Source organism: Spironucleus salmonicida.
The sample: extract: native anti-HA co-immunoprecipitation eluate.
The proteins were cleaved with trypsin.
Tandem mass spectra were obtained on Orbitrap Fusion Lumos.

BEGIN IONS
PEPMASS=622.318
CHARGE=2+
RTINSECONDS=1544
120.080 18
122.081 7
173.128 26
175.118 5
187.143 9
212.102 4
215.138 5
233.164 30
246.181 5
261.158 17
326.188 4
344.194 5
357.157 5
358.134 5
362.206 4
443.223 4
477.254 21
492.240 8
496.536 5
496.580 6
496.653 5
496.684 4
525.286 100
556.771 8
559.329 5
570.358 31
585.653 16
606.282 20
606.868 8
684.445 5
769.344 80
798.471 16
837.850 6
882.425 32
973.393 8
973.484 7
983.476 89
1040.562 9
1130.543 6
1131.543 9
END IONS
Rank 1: IFTIYNTSER, probability 0.99
Elemental formula: C56H86N14O18
Calculated mass: 1242.6245 Da
Matched intensity: 51%
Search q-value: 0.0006
From protein: MSP domain-containing protein (SS50377_12295, V6LSL1)
Protein positions: 658-667
Organism: Spironucleus salmonicida
Ion assignments:
120.080,immonium F
175.118,y1
187.143,internal-TI-CO
215.138,internal-TI
233.164,a2
261.158,b2
344.194,b3-H2O
362.206,b3
492.240,y4
556.771,y9-H2O(2+)
606.282,y5
769.344,y6
882.425,y7
983.476,y8
1130.543,y9
Probably mixed in: SINQDIPNIVK [z=2] - y2 246.181, b4 443.223, y5 570.358, y7 798.471, y9 1040.562